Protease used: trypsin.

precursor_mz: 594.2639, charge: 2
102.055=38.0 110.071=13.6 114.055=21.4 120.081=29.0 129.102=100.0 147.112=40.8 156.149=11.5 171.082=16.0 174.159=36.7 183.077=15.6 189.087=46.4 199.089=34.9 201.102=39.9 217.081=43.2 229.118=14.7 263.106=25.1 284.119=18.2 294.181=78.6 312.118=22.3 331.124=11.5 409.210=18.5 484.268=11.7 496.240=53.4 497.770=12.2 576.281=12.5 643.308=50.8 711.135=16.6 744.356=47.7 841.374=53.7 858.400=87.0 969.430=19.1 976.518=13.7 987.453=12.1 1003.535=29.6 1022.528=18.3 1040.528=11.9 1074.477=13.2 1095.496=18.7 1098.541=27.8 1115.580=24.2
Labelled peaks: y1-18 129.102, y7 858.400, y2 294.181, y7-17 841.374, y4 496.240, y5 643.308, y6 744.356, int(SE-28) 189.087, int(SE) 217.081, y1 147.112, E immonium 102.055, F immonium 120.081, b3-18 312.118, b1 114.055, y8-18 969.430, y3 409.210, b2-18 183.077, y9 1074.477, int(SEN) 331.124
Sequences that fit:
* (+42.01)-ASENTFSDFK, 99%
Mods: acetylation on the N-terminus
Chemical formula: C52H74N12O20
Intensity explained: 65%
Bonds covered: 8 of 9
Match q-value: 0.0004